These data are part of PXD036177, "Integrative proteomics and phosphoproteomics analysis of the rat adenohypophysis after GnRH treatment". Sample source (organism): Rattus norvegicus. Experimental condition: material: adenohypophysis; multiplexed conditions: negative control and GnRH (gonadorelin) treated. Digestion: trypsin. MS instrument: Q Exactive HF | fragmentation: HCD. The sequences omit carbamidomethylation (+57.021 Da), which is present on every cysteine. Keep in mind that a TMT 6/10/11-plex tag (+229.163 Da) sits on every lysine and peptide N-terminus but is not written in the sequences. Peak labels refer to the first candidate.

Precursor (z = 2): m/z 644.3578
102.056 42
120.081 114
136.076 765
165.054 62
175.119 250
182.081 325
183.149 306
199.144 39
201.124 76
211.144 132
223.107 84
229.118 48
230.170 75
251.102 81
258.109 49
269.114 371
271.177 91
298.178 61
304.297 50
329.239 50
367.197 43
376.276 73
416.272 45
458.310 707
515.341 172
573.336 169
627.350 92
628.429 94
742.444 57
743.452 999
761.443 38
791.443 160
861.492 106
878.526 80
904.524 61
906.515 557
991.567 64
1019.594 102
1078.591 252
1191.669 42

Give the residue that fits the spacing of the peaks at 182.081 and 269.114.
Peak-to-peak difference 87.033; matches serine (S), residue mass 87.032.

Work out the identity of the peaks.
182.08 y1 +Y | 269.11 y2 +S | 329.24 b1 +V | 416.27 b2 +S | 515.34 b3 +V | 628.43 b4 +L | 743.45 b5 +D | 906.52 b6 +Y | 1019.59 b7 +L | 251.10 y2-H2O | 878.53 a6 | 201.12 internal LS | 229.12 internal LD | 136.08 imm. Y | 230.17 intact tag

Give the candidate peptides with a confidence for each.
VSVLDYLSY
Estimated probability: 99%
Runners-up: -

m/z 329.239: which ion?
mz=329.239; ion=b1; description=the first residue (V), charge 1+